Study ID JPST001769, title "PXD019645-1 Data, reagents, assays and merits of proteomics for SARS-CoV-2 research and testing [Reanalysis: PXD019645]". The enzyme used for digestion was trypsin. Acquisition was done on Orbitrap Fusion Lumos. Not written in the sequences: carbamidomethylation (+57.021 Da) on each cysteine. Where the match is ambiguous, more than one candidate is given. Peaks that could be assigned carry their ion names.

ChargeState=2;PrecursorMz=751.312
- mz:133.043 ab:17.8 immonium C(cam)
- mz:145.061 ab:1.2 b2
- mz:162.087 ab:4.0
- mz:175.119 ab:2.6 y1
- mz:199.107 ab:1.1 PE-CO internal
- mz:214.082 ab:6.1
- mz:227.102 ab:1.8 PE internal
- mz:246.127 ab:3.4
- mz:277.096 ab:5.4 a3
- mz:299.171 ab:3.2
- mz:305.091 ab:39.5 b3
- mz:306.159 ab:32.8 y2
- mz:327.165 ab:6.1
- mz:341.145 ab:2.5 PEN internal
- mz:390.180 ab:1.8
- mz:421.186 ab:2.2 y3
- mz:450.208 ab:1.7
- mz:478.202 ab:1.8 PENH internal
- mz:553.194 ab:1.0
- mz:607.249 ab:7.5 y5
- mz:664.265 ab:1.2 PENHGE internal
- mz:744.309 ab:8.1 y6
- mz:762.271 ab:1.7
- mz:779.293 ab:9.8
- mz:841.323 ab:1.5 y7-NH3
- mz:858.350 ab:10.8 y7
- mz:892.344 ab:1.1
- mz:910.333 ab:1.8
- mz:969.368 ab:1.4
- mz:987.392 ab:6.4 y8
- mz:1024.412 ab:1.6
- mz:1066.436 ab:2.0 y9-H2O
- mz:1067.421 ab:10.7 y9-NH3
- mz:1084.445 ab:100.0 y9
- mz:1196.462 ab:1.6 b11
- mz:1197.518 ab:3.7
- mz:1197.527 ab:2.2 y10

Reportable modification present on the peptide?
No.

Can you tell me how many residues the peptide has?
13 residues.

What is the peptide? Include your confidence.
* SGCIPENHGEDMR	98%

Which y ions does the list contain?
y1, y2, y3, y5, y6, y7, y8, y9 and y10.

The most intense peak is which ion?
The annotation at m/z 1084.445 is y9, which stands for the last 9 residues (PENHGEDMR), charge 1+.

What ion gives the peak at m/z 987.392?
Identity of m/z 987.392: y8 - the last 8 residues (ENHGEDMR), charge 1+.